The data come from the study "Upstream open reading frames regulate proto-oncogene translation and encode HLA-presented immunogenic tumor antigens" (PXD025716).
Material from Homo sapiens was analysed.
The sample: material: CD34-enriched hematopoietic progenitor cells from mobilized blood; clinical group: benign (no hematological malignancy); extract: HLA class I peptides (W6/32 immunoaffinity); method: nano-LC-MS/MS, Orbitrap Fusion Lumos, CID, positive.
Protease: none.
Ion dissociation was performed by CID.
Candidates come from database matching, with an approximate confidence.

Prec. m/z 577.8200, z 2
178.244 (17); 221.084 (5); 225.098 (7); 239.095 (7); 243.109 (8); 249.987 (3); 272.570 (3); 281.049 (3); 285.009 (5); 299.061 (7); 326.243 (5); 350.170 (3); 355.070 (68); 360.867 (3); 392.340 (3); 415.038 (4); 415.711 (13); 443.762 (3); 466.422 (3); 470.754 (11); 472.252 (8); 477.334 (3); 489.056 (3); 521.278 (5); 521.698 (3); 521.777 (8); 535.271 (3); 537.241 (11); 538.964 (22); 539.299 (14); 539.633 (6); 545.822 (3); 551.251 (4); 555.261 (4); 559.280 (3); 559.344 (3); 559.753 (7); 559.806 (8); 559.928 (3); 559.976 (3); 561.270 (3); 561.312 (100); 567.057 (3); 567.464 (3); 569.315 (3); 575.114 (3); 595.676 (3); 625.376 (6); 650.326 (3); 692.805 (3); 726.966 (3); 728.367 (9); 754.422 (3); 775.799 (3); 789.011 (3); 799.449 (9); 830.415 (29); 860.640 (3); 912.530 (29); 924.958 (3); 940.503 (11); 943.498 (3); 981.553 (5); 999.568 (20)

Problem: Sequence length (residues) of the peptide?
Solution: A total of 9 residues.

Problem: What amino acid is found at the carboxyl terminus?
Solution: H, histidine.

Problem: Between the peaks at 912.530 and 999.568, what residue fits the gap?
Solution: Taking the difference yields 87.038, in agreement with serine (S), residue mass 87.032.

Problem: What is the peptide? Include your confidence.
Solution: ITWERIISH
How sure: 99%

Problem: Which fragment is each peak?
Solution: 243.109 (y2), 625.376 (y5), 754.422 (y6), 940.503 (y7), 470.754 (y7++), 521.278 (y8++), 799.449 (b6), 912.530 (b7), 999.568 (b8), 225.098 (y2-H2O), 981.553 (b8-H2O)

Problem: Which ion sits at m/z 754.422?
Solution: The identity of the m/z 754.422 peak is y6: the last 6 residues (ERIISH), charge 1+.

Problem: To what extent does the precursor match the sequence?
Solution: Referenced to the computed m/z of 577.8195, the error is +0.9 ppm.

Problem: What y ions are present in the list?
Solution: y2, y5, y6, y7 and y8.

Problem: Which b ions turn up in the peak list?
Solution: b6, b7 and b8.